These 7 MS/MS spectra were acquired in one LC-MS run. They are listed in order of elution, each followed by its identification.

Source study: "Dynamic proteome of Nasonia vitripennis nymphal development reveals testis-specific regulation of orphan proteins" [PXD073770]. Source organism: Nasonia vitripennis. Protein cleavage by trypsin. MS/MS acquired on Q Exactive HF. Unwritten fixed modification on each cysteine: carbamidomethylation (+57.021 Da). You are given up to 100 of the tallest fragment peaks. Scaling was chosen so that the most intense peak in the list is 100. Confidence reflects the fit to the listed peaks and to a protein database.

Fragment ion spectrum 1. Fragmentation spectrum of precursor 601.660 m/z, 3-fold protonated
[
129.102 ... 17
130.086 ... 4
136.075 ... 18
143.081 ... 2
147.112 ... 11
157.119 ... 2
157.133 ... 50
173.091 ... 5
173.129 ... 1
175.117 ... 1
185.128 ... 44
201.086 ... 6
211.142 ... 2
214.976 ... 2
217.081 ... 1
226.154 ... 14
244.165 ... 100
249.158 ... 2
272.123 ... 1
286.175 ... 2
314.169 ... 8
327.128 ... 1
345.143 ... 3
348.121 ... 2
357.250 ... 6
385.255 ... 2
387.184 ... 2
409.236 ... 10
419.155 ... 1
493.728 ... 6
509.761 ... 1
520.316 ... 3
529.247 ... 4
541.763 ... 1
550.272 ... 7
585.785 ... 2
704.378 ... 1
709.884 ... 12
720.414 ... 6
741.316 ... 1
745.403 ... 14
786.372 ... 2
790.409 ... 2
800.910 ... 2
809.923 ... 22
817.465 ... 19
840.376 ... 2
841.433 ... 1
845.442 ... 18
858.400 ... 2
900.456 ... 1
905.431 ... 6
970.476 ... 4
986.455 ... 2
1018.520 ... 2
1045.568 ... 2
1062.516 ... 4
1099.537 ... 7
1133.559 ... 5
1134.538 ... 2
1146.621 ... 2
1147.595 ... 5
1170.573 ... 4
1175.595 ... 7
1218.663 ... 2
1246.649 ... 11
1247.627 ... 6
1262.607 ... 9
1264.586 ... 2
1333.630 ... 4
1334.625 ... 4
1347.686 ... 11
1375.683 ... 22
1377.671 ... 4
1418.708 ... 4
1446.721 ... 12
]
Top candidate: LAEAGSEREVQLYIPK - almost certain
Peak labels: 129.10 y1-H2O, 130.09 y1-NH3, 136.08 Imm-Y, 147.11 y1, 157.13 a2, 173.09 internal-AE-CO, 185.13 b2, 201.09 internal-AE, 211.14 internal-IP, 217.08 internal-SE, 226.15 y2-H2O, 244.17 y2, 272.12 internal-AEA, 286.18 a3, 314.17 b3, 357.25 y3, 520.32 y4, 585.79 b11²⁺, 709.88 y12²⁺, 745.40 y13²⁺, 809.92 y14²⁺, 845.44 y15²⁺, 1170.57 b11, 1446.72 b13
Looks chimeric with: AASDIAMTDLPPTHPIR (3+, m/z 602.65): 143.08 b2, 175.12 y1, 385.26 y3, 720.41 y6, 817.47 y7, 1146.62 y10

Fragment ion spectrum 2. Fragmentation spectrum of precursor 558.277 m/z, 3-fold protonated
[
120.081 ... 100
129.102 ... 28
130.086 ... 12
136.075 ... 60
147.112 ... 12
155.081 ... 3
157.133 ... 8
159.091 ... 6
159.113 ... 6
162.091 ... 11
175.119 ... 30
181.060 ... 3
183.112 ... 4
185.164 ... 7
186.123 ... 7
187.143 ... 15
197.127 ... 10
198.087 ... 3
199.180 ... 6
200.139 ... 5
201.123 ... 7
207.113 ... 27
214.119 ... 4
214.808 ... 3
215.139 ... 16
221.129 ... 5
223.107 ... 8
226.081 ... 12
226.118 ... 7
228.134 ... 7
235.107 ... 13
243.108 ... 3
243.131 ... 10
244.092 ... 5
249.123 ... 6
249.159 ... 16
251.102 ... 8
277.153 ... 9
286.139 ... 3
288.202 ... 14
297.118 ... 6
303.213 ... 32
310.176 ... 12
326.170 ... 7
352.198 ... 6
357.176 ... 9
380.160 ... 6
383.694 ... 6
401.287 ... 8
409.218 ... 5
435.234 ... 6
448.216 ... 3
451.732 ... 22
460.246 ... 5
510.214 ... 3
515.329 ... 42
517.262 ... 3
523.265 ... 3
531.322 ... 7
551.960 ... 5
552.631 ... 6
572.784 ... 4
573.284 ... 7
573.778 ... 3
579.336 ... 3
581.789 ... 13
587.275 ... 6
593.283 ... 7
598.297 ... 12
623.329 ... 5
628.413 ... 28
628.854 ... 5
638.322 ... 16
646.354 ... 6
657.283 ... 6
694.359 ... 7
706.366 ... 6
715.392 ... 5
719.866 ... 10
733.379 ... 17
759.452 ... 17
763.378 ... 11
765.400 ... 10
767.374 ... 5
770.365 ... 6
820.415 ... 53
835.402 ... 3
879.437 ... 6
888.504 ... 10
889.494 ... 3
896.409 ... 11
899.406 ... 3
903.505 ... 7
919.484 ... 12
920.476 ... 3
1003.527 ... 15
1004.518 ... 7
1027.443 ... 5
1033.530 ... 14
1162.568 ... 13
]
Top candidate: FSYLENVSSDLDKR - almost certain
Peak labels: 120.08 Imm-F, 136.08 Imm-Y, 175.12 y1, 186.12 internal-NV-CO, 207.11 a2, 214.12 internal-NV, 223.11 internal-SY-CO, 226.08 internal-EN-H2O, 235.11 b2, 244.09 internal-EN, 249.16 internal-YL-CO, 251.10 internal-SY, 277.15 internal-YL, 303.21 y2, 357.18 internal-LEN, 380.16 b3-H2O, 451.73 y8-NH3²⁺, 460.25 y8²⁺, 517.26 y9²⁺, 531.32 y4, 572.78 y10-H2O²⁺, 573.28 y10-NH3²⁺, 581.79 y10²⁺, 638.32 y11²⁺, 646.35 y5, 719.87 y12²⁺, 733.38 y6, 763.38 y13²⁺, 820.42 y7, 835.40 b7-H2O, 919.48 y8, 1033.53 y9, 1162.57 y10
Looks chimeric with: QNALNKDEMLNIIR (3+, m/z 557.97): 243.11 b2, 288.20 y2, 401.29 y3, 515.33 y4, 628.41 y5, 759.45 y6, 1003.53 y8

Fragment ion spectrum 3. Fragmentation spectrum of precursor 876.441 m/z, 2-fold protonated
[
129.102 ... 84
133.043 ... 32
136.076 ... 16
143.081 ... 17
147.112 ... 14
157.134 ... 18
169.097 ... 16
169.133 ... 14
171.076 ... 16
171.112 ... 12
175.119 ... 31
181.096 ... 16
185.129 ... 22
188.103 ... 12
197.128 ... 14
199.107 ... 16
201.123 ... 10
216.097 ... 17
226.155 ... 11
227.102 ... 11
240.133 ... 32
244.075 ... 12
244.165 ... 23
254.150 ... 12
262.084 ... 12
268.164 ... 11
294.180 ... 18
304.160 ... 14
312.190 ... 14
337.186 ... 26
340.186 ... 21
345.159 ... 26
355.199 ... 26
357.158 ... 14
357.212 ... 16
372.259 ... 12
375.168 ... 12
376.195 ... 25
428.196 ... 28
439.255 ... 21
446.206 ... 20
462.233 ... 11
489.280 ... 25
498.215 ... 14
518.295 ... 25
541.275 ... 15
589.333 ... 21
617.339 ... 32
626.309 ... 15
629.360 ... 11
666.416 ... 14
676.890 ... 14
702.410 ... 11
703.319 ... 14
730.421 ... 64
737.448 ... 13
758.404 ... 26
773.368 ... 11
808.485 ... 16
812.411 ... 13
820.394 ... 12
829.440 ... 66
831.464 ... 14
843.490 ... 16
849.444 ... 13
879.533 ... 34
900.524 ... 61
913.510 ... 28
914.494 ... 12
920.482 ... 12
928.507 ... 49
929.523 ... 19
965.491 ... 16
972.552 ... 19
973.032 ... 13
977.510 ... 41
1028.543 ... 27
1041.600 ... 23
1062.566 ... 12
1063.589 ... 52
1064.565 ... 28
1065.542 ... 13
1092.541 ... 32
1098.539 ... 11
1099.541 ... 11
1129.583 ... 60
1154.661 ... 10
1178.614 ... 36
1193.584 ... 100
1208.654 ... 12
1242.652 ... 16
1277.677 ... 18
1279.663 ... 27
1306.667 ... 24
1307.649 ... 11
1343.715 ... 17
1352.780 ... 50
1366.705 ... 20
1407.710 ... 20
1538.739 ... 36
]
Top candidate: ALCTITDGAM[Oxidation]LATIER - almost certain
Peak labels: 133.04 Imm-C(cam), 157.13 a2, 175.12 y1, 185.13 b2, 304.16 y2, 345.16 b3, 357.16 internal-LCT-H2O, 375.17 internal-LCT, 428.20 b4-H2O, 446.21 b4, 518.30 y4, 541.28 b5-H2O, 589.33 y5, 702.41 y6, 849.44 y7, 913.51 y9-CH4SO, 920.48 y8, 977.51 y9, 1028.54 y10-CH4SO, 1092.54 y10, 1099.54 b11-CH4SO, 1129.58 y11-CH4SO, 1193.58 y11, 1306.67 y12, 1343.72 y13-CH4SO, 1407.71 y13
Looks chimeric with: NTDGSTDYGILQINSR (2+, m/z 877.42): 216.10 b2, 376.20 y3, 489.28 y4, 617.34 y5, 730.42 y6, 900.52 y8, 1063.59 y9, 1178.61 y10, 1279.66 y11, 1366.71 y12, 1538.74 y14

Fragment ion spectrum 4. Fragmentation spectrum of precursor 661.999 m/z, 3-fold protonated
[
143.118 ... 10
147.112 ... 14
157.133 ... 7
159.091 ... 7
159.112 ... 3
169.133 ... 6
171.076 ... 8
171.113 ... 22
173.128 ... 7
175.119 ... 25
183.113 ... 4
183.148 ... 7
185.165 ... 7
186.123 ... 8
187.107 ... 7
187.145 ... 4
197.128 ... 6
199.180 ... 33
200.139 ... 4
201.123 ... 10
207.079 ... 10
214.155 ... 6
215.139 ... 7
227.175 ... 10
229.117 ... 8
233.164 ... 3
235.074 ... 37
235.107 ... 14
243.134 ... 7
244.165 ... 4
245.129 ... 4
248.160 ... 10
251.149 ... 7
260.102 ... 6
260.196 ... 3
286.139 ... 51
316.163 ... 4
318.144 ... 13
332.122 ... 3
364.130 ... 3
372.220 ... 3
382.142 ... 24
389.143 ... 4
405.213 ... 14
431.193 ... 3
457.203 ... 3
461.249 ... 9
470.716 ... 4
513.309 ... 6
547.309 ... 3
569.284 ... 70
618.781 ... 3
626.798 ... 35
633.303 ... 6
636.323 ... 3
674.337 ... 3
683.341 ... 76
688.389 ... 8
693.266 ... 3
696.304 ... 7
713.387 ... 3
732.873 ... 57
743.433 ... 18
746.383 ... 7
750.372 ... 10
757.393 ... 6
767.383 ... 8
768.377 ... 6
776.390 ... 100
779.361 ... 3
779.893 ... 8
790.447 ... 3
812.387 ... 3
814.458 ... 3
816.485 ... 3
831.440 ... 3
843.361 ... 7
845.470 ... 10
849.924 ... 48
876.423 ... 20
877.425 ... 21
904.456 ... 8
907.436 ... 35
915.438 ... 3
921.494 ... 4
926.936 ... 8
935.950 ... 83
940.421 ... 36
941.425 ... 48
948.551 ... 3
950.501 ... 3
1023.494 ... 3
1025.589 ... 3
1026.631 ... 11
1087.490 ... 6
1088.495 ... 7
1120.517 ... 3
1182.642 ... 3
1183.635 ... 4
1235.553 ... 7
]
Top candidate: LGDFSVIDSEFSNIRER - almost certain
Peak labels: 143.12 a2, 159.11 internal-SV-CO, 171.11 b2, 175.12 y1, 187.11 internal-SV, 201.12 internal-ID-CO, 229.12 internal-ID, 235.11 internal-FS, 286.14 b3, 461.25 y7²⁺, 569.28 y9²⁺, 626.80 y10²⁺, 674.34 y11-H2O²⁺, 683.34 y11²⁺, 732.87 y12²⁺, 757.39 y6-NH3, 767.38 y13-H2O²⁺, 776.39 y13²⁺, 849.92 y14²⁺, 904.46 y7-NH3, 907.44 y15²⁺, 921.49 y7, 926.94 y16-H2O²⁺, 935.95 y16²⁺, 1235.55 y10-NH3
Looks chimeric with: M[Oxidation]SFPFWM[Oxidation]DTK (2+, m/z 661.28): 147.11 y1, 235.07 b2, 248.16 y2, 382.14 b3, 696.30 y5, 940.42 y7, 1087.49 y8

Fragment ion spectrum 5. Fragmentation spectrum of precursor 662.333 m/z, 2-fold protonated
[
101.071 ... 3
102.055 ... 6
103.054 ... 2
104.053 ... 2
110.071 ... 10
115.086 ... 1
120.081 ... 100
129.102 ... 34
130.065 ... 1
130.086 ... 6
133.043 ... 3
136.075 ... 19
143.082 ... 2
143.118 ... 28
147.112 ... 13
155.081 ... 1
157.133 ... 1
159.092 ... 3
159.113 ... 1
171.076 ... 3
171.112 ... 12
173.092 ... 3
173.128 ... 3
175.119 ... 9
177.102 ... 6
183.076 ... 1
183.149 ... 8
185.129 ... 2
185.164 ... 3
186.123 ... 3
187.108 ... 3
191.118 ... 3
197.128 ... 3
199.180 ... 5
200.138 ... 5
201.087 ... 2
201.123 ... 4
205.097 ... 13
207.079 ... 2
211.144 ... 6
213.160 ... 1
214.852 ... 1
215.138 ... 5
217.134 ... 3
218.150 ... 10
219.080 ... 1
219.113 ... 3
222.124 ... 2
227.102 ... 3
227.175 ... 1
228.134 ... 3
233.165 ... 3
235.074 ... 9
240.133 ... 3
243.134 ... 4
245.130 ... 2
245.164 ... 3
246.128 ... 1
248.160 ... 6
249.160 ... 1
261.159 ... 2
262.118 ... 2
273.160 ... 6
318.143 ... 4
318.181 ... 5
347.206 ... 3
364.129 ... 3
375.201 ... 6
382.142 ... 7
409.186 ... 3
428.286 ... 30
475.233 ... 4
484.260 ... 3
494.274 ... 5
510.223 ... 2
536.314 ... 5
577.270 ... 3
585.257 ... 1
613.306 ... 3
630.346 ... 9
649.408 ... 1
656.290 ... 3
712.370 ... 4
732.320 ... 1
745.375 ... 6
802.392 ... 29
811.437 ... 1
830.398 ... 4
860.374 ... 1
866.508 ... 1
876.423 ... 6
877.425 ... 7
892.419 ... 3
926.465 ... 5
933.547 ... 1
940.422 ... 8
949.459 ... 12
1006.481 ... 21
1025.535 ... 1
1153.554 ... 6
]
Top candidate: GIFGFGDSDPIAK - almost certain
Peak labels: 120.08 Imm-F, 129.10 y1-H2O, 130.09 y1-NH3, 143.12 a2, 147.11 y1, 157.13 internal-IA-CO, 171.11 b2, 177.10 internal-FG-CO, 183.15 internal-PI-CO, 185.13 internal-IA, 200.14 y2-H2O, 201.12 y2-NH3, 205.10 internal-FG, 211.14 internal-PI, 218.15 y2, 233.17 internal-IF-CO, 261.16 internal-IF, 262.12 internal-GFG, 318.18 b3, 347.21 a4, 375.20 b4, 409.19 internal-FGFG, 428.29 y4, 475.23 y9²⁺, 630.35 y6, 745.38 y7, 802.39 y8, 949.46 y9, 1006.48 y10, 1153.55 y11

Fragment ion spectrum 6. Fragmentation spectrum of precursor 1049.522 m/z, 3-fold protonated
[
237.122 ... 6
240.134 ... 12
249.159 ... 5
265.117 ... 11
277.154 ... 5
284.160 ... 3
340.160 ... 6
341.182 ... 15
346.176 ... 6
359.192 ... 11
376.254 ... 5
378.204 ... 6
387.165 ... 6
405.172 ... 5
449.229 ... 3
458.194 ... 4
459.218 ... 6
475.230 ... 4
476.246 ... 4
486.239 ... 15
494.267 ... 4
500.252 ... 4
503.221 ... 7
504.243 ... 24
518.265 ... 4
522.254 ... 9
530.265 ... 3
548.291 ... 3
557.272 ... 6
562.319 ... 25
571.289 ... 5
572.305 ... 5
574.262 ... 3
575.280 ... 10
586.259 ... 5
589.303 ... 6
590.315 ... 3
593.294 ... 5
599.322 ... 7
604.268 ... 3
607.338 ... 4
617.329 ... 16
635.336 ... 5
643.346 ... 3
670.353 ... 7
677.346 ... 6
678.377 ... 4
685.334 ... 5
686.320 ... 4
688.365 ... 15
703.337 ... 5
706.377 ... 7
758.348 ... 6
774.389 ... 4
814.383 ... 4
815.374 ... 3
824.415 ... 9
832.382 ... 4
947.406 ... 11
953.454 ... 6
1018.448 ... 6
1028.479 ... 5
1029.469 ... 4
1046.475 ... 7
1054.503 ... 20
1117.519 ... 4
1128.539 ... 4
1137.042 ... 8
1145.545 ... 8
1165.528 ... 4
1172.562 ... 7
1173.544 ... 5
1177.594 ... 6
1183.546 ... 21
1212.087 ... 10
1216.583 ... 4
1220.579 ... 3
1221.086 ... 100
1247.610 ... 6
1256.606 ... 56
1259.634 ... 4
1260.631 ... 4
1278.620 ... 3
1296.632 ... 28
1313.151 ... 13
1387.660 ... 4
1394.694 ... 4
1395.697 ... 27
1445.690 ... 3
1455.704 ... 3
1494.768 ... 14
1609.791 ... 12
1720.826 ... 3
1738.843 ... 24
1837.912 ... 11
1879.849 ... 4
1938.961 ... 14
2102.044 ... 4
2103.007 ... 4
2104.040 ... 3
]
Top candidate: GTVTYIAPAGNYTVEDVVLETEFDGEKTK - almost certain
Peak labels: 237.12 internal-TY-CO, 240.13 b3-H2O, 249.16 internal-YI-CO, 265.12 internal-TY, 277.15 internal-YI, 340.16 internal-PAGN, 341.18 b4-H2O, 359.19 b4, 376.25 y3, 378.20 internal-TYI, 503.22 internal-PAGNY, 504.24 b5-H2O, 522.25 b5, 562.32 y5, 604.27 internal-PAGNYT, 617.33 b6-H2O, 635.34 b6, 677.35 y6, 678.38 a7, 688.37 b7-H2O, 706.38 b7, 824.42 y7, 953.45 y8, 1054.50 y9, 1128.54 y20-NH3²⁺, 1137.04 y20²⁺, 1165.53 y10-H2O, 1172.56 y21²⁺, 1183.55 y10, 1212.09 y22-H2O²⁺, 1221.09 y22²⁺, 1247.61 y23-H2O²⁺, 1256.61 y23²⁺, 1278.62 y11-H2O, 1296.63 y11, 1313.15 y24²⁺, 1394.69 y25²⁺, 1395.70 y12, 1494.77 y13, 1609.79 y14, 1720.83 y15-H2O, 1738.84 y15, 1837.91 y16, 1938.96 y17

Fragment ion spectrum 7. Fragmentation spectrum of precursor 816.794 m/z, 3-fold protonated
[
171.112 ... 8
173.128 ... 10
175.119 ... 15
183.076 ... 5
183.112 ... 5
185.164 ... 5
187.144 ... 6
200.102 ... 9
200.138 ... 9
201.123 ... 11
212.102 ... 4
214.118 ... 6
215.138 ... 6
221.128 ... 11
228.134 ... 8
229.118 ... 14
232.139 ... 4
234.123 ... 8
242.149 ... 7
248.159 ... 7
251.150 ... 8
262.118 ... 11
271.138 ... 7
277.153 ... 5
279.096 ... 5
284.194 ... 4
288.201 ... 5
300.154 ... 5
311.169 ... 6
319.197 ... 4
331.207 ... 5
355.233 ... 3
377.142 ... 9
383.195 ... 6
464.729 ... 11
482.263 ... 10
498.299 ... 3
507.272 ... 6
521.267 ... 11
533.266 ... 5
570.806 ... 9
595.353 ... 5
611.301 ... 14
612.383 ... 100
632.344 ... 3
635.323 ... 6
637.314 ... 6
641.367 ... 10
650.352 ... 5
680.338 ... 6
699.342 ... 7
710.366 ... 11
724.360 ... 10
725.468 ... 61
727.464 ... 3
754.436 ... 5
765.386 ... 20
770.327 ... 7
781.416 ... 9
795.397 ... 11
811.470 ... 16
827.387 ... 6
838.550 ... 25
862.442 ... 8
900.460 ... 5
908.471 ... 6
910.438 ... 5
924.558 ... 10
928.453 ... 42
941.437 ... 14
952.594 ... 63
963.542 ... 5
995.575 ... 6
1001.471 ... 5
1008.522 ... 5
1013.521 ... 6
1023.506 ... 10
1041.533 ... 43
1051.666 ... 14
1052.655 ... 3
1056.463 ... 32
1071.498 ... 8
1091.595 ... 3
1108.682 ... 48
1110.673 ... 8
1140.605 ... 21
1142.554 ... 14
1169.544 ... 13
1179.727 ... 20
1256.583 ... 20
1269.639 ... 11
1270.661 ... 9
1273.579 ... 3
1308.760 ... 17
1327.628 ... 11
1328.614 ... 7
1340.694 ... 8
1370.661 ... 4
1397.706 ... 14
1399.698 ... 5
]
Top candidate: IHGAGTIDYLVEAGVNILPNLLR - almost certain
Peak labels: 175.12 y1, 187.14 internal-TI-CO, 200.14 internal-NI-CO, 201.12 internal-ID-CO, 212.10 internal-PN, 214.12 internal-VN, 215.14 internal-TI, 228.13 internal-NI, 229.12 internal-ID, 251.15 b2, 271.14 internal-GVN, 277.15 internal-YL, 279.10 internal-DY, 288.20 y2, 300.15 internal-VEA, 383.20 b8²⁺, 464.73 b9²⁺, 498.30 y4-NH3, 521.27 b10²⁺, 570.81 b11²⁺, 595.35 y5-NH3, 612.38 y5, 632.34 b7-H2O, 635.32 b12²⁺, 650.35 b7, 725.47 y6, 765.39 b8, 838.55 y7, 862.44 b17²⁺, 900.46 a9, 910.44 b9-H2O, 928.45 b9, 952.59 y8, 1041.53 b10, 1051.67 y9, 1108.68 y10, 1140.61 b11, 1179.73 y11, 1269.64 b12, 1308.76 y12, 1340.69 b13, 1397.71 b14
Looks chimeric with: IGIASQALGIAQASLDCAVEYATK (3+, m/z 817.42): 171.11 b2, 248.16 y2, 284.19 b3, 319.20 y3, 355.23 b4, 482.26 y4, 611.30 y5, 710.37 y6, 811.47 b9, 941.44 y8, 1056.46 y9, 1169.54 y10, 1256.58 y11